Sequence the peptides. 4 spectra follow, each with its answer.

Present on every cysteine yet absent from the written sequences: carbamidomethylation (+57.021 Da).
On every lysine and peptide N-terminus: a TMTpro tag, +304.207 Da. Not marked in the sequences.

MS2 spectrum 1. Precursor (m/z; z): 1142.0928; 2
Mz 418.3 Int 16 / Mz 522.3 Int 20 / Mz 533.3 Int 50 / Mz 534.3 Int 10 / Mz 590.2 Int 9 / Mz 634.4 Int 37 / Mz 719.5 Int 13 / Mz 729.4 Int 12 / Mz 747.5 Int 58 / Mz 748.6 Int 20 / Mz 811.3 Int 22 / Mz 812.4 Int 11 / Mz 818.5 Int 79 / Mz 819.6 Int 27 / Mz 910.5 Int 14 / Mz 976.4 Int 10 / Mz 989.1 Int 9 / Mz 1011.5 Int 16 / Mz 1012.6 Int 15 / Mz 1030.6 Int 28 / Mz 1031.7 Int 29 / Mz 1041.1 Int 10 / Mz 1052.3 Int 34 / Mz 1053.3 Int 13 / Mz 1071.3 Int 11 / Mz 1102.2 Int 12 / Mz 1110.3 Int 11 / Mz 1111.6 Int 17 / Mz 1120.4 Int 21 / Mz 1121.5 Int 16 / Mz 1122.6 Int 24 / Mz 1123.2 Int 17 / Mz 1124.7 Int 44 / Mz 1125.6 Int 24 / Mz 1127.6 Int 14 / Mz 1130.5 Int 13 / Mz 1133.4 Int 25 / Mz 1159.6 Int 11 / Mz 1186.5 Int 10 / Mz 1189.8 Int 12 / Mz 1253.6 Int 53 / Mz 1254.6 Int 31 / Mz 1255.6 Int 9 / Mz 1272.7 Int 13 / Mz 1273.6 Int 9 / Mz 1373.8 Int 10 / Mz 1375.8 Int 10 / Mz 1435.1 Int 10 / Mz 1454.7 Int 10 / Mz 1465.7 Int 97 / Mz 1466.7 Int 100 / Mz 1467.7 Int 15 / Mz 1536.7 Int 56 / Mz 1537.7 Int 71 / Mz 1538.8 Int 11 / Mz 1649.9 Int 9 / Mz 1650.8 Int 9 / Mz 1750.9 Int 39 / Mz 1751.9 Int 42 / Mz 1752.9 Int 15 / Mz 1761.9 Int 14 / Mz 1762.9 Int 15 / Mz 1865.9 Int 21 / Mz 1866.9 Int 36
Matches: {"IDTIAPDEITVSSDFEAR": "secure"}
Molecular formula: C93[13C]7H160N22[15N]2O36
Precursor mass error: +4.7 ppm
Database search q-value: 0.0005
Measured neutral mass: 2282.171 Da
Assigned peaks:
Mz 418.3 Int 16 b1 / Mz 522.3 Int 20 y4 / Mz 533.3 Int 50 b2 / Mz 534.3 Int 10 b2 M+1 / Mz 590.2 Int 9 none / Mz 634.4 Int 37 b3 / Mz 719.5 Int 13 a4 / Mz 729.4 Int 12 b4-H2O / Mz 747.5 Int 58 b4 / Mz 748.6 Int 20 b4 M+1 / Mz 811.3 Int 22 y7 / Mz 812.4 Int 11 y7 M+1 / Mz 818.5 Int 79 b5 / Mz 819.6 Int 27 b5 M+1 / Mz 910.5 Int 14 y8 / Mz 976.4 Int 10 none / Mz 989.1 Int 9 none / Mz 1011.5 Int 16 y9 / Mz 1012.6 Int 15 none / Mz 1030.6 Int 28 b7 / Mz 1031.7 Int 29 none / Mz 1041.1 Int 10 none / Mz 1052.3 Int 34 none / Mz 1053.3 Int 13 none / Mz 1071.3 Int 11 none / Mz 1102.2 Int 12 none / Mz 1110.3 Int 11 none / Mz 1111.6 Int 17 none / Mz 1120.4 Int 21 none / Mz 1121.5 Int 16 none / Mz 1122.6 Int 24 none / Mz 1123.2 Int 17 none / Mz 1124.7 Int 44 y10 / Mz 1125.6 Int 24 y10 M+1 / Mz 1127.6 Int 14 none / Mz 1130.5 Int 13 none / Mz 1133.4 Int 25 precursor-H2O(2+) / Mz 1159.6 Int 11 b8 / Mz 1186.5 Int 10 none / Mz 1189.8 Int 12 none / Mz 1253.6 Int 53 y11 / Mz 1254.6 Int 31 y11 M+1 / Mz 1255.6 Int 9 none / Mz 1272.7 Int 13 b9 / Mz 1273.6 Int 9 b9 M+1 / Mz 1373.8 Int 10 b10 / Mz 1375.8 Int 10 none / Mz 1435.1 Int 10 none / Mz 1454.7 Int 10 b11-H2O / Mz 1465.7 Int 97 y13 / Mz 1466.7 Int 100 y13 M+1 / Mz 1467.7 Int 15 none / Mz 1536.7 Int 56 y14 / Mz 1537.7 Int 71 none / Mz 1538.8 Int 11 none / Mz 1649.9 Int 9 y15 / Mz 1650.8 Int 9 y15 M+1 / Mz 1750.9 Int 39 y16 / Mz 1751.9 Int 42 y16 M+1 / Mz 1752.9 Int 15 none / Mz 1761.9 Int 14 b14 / Mz 1762.9 Int 15 b14 M+1 / Mz 1865.9 Int 21 y17 / Mz 1866.9 Int 36 none

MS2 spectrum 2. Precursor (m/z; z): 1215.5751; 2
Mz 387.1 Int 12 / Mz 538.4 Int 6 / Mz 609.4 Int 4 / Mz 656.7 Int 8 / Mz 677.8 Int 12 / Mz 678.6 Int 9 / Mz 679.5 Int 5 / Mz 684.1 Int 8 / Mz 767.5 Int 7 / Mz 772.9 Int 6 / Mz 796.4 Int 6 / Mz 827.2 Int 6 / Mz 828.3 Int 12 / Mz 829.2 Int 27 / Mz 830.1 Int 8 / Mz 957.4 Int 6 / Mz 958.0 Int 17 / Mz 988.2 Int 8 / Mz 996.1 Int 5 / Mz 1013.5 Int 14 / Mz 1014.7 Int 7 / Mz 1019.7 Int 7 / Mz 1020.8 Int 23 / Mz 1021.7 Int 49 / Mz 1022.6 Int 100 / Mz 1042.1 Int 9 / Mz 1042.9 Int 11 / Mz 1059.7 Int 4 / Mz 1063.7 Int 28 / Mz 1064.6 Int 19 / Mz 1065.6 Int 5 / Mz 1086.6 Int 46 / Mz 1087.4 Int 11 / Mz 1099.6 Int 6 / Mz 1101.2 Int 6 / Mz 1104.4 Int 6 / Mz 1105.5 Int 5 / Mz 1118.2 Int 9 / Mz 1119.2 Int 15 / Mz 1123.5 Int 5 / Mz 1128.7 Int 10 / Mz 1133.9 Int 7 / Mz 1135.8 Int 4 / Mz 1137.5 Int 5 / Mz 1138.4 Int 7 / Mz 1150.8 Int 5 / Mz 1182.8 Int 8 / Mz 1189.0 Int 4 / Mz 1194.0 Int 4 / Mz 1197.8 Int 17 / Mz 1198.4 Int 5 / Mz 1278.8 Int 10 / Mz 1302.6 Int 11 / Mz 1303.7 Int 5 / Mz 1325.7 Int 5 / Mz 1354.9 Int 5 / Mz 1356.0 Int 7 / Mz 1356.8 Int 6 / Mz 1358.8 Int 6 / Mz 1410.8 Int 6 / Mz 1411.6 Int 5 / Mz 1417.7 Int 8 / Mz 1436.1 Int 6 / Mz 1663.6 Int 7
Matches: {"NFSNMDDEENYSAASK": "probable"}
Molecular formula: C90[13C]14H158N22[15N]4O38S
Precursor mass error: +2.2 ppm
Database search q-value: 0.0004
Measured neutral mass: 2429.136 Da
Assigned peaks:
Mz 387.1 Int 12 none / Mz 538.4 Int 6 none / Mz 609.4 Int 4 y3 / Mz 656.7 Int 8 none / Mz 677.8 Int 12 none / Mz 678.6 Int 9 none / Mz 679.5 Int 5 none / Mz 684.1 Int 8 none / Mz 767.5 Int 7 none / Mz 772.9 Int 6 none / Mz 796.4 Int 6 none / Mz 827.2 Int 6 none / Mz 828.3 Int 12 none / Mz 829.2 Int 27 none / Mz 830.1 Int 8 none / Mz 957.4 Int 6 none / Mz 958.0 Int 17 none / Mz 988.2 Int 8 none / Mz 996.1 Int 5 none / Mz 1013.5 Int 14 b6 / Mz 1014.7 Int 7 none / Mz 1019.7 Int 7 none / Mz 1020.8 Int 23 none / Mz 1021.7 Int 49 none / Mz 1022.6 Int 100 none / Mz 1042.1 Int 9 none / Mz 1042.9 Int 11 none / Mz 1059.7 Int 4 none / Mz 1063.7 Int 28 none / Mz 1064.6 Int 19 none / Mz 1065.6 Int 5 none / Mz 1086.6 Int 46 none / Mz 1087.4 Int 11 none / Mz 1099.6 Int 6 none / Mz 1101.2 Int 6 none / Mz 1104.4 Int 6 none / Mz 1105.5 Int 5 none / Mz 1118.2 Int 9 none / Mz 1119.2 Int 15 none / Mz 1123.5 Int 5 none / Mz 1128.7 Int 10 b7 / Mz 1133.9 Int 7 none / Mz 1135.8 Int 4 none / Mz 1137.5 Int 5 none / Mz 1138.4 Int 7 none / Mz 1150.8 Int 5 none / Mz 1182.8 Int 8 none / Mz 1189.0 Int 4 none / Mz 1194.0 Int 4 none / Mz 1197.8 Int 17 none / Mz 1198.4 Int 5 none / Mz 1278.8 Int 10 none / Mz 1302.6 Int 11 y9 / Mz 1303.7 Int 5 y9 M+1 / Mz 1325.7 Int 5 none / Mz 1354.9 Int 5 none / Mz 1356.0 Int 7 none / Mz 1356.8 Int 6 none / Mz 1358.8 Int 6 none / Mz 1410.8 Int 6 none / Mz 1411.6 Int 5 none / Mz 1417.7 Int 8 y10 / Mz 1436.1 Int 6 none / Mz 1663.6 Int 7 none

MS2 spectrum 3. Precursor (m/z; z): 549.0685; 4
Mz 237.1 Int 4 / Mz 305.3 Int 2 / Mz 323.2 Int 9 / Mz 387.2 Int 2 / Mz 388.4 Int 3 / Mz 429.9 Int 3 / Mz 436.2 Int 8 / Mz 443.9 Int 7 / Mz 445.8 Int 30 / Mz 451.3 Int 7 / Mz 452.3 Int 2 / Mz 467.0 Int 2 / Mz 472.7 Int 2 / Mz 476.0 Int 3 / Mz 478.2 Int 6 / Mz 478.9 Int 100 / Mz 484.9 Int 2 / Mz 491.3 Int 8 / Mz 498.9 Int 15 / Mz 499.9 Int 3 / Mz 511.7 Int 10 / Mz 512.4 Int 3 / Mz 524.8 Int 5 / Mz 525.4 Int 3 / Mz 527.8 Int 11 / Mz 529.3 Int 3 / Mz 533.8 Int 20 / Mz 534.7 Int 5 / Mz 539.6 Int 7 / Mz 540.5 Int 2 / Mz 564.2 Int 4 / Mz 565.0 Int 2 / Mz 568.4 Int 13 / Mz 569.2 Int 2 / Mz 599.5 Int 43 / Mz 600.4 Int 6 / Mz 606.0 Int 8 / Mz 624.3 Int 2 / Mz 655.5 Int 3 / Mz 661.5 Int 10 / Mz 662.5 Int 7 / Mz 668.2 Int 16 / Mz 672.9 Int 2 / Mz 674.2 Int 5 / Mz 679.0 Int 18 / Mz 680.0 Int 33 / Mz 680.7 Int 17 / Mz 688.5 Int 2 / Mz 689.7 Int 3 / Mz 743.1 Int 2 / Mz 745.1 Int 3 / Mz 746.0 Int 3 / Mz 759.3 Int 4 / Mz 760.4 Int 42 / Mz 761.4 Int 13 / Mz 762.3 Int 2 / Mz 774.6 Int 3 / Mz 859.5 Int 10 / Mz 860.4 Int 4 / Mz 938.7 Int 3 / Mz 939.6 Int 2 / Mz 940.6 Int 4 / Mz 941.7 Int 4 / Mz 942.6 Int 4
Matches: {"VENDPHFIIYLPK": "probable"}
Molecular formula: C92[13C]14H163N19[15N]4O26
Precursor mass error: -1.9 ppm
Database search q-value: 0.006
Measured neutral mass: 2192.245 Da
Assigned peaks:
Mz 237.1 Int 4 none / Mz 305.3 Int 2 none / Mz 323.2 Int 9 none / Mz 387.2 Int 2 none / Mz 388.4 Int 3 none / Mz 429.9 Int 3 none / Mz 436.2 Int 8 none / Mz 443.9 Int 7 none / Mz 445.8 Int 30 y8(3+) / Mz 451.3 Int 7 y1 / Mz 452.3 Int 2 y1 M+1 / Mz 467.0 Int 2 none / Mz 472.7 Int 2 none / Mz 476.0 Int 3 none / Mz 478.2 Int 6 none / Mz 478.9 Int 100 none / Mz 484.9 Int 2 none / Mz 491.3 Int 8 none / Mz 498.9 Int 15 b6(2+) / Mz 499.9 Int 3 none / Mz 511.7 Int 10 none / Mz 512.4 Int 3 none / Mz 524.8 Int 5 none / Mz 525.4 Int 3 none / Mz 527.8 Int 11 none / Mz 529.3 Int 3 none / Mz 533.8 Int 20 none / Mz 534.7 Int 5 none / Mz 539.6 Int 7 none / Mz 540.5 Int 2 none / Mz 564.2 Int 4 none / Mz 565.0 Int 2 none / Mz 568.4 Int 13 none / Mz 569.2 Int 2 none / Mz 599.5 Int 43 y7(2+) / Mz 600.4 Int 6 none / Mz 606.0 Int 8 none / Mz 624.3 Int 2 none / Mz 655.5 Int 3 none / Mz 661.5 Int 10 y3 / Mz 662.5 Int 7 none / Mz 668.2 Int 16 y8(2+) / Mz 672.9 Int 2 none / Mz 674.2 Int 5 none / Mz 679.0 Int 18 none / Mz 680.0 Int 33 none / Mz 680.7 Int 17 none / Mz 688.5 Int 2 none / Mz 689.7 Int 3 none / Mz 743.1 Int 2 none / Mz 745.1 Int 3 none / Mz 746.0 Int 3 none / Mz 759.3 Int 4 none / Mz 760.4 Int 42 none / Mz 761.4 Int 13 none / Mz 762.3 Int 2 none / Mz 774.6 Int 3 none / Mz 859.5 Int 10 b5 / Mz 860.4 Int 4 b5 M+1 / Mz 938.7 Int 3 none / Mz 939.6 Int 2 none / Mz 940.6 Int 4 none / Mz 941.7 Int 4 none / Mz 942.6 Int 4 none

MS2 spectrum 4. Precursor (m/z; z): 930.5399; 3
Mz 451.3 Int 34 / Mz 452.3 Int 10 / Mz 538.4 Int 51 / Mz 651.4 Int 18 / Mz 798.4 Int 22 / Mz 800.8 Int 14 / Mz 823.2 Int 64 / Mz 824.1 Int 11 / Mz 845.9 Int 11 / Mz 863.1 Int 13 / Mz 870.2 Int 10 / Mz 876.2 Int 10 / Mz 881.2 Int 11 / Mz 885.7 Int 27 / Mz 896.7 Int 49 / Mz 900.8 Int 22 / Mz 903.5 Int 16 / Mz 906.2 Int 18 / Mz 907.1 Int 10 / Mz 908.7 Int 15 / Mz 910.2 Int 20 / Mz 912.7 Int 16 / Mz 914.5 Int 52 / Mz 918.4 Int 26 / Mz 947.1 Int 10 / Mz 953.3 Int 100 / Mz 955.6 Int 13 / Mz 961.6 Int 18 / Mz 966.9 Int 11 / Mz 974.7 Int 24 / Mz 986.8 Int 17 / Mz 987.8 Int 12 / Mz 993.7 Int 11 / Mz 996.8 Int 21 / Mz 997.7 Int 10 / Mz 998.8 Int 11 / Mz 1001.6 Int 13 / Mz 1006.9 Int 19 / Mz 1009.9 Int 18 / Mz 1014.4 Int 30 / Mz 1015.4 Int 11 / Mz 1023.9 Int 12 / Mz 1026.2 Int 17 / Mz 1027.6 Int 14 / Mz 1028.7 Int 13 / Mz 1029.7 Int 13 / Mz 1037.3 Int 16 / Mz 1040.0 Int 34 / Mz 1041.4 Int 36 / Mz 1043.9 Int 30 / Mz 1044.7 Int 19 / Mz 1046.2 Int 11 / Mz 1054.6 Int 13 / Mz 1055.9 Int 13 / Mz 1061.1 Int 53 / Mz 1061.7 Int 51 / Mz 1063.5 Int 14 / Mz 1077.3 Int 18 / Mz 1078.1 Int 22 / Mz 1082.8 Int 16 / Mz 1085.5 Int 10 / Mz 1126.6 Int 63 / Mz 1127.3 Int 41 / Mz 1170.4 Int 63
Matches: {"LQSVQALTEIQEFISFISK": "secure"}
Molecular formula: C116[13C]14H211N25[15N]4O37
Precursor mass error: +3.8 ppm
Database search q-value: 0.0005
Measured neutral mass: 2788.598 Da
Assigned peaks:
Mz 451.3 Int 34 y1 / Mz 452.3 Int 10 y1 M+1 / Mz 538.4 Int 51 y2 / Mz 651.4 Int 18 y3 / Mz 798.4 Int 22 y4 / Mz 800.8 Int 14 none / Mz 823.2 Int 64 y11(2+) or b12(2+) / Mz 824.1 Int 11 none / Mz 845.9 Int 11 none / Mz 863.1 Int 13 none / Mz 870.2 Int 10 none / Mz 876.2 Int 10 none / Mz 881.2 Int 11 none / Mz 885.7 Int 27 y5 / Mz 896.7 Int 49 b13(2+) / Mz 900.8 Int 22 none / Mz 903.5 Int 16 none / Mz 906.2 Int 18 none / Mz 907.1 Int 10 none / Mz 908.7 Int 15 none / Mz 910.2 Int 20 none / Mz 912.7 Int 16 none / Mz 914.5 Int 52 none / Mz 918.4 Int 26 none / Mz 947.1 Int 10 none / Mz 953.3 Int 100 b14(2+) / Mz 955.6 Int 13 none / Mz 961.6 Int 18 none / Mz 966.9 Int 11 none / Mz 974.7 Int 24 none / Mz 986.8 Int 17 none / Mz 987.8 Int 12 none / Mz 993.7 Int 11 none / Mz 996.8 Int 21 b15(2+) / Mz 997.7 Int 10 none / Mz 998.8 Int 11 y6 / Mz 1001.6 Int 13 none / Mz 1006.9 Int 19 none / Mz 1009.9 Int 18 none / Mz 1014.4 Int 30 none / Mz 1015.4 Int 11 none / Mz 1023.9 Int 12 none / Mz 1026.2 Int 17 none / Mz 1027.6 Int 14 b7-NH3 / Mz 1028.7 Int 13 none / Mz 1029.7 Int 13 y15(2+) / Mz 1037.3 Int 16 none / Mz 1040.0 Int 34 none / Mz 1041.4 Int 36 none / Mz 1043.9 Int 30 none / Mz 1044.7 Int 19 none / Mz 1046.2 Int 11 none / Mz 1054.6 Int 13 none / Mz 1055.9 Int 13 none / Mz 1061.1 Int 53 b16-H2O(2+) / Mz 1061.7 Int 51 none / Mz 1063.5 Int 14 none / Mz 1077.3 Int 18 none / Mz 1078.1 Int 22 none / Mz 1082.8 Int 16 none / Mz 1085.5 Int 10 none / Mz 1126.6 Int 63 b17(2+) / Mz 1127.3 Int 41 none / Mz 1170.4 Int 63 b18(2+)

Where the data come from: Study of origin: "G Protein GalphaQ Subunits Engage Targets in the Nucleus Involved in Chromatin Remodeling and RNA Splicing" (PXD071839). This sample is of Homo sapiens origin. The sample: strain: HEK293A; material: cells; extract: streptavidin pulldown of biotinylated proteins; multiplexed conditions: Galphaq(Q209L)-TurboID, Galphaq(wild type)-TurboID, TurboID-CaaX control. enzyme=trypsin. These are CID spectra acquired on Orbitrap Fusion. Fragment tolerance: 0.5 m/z.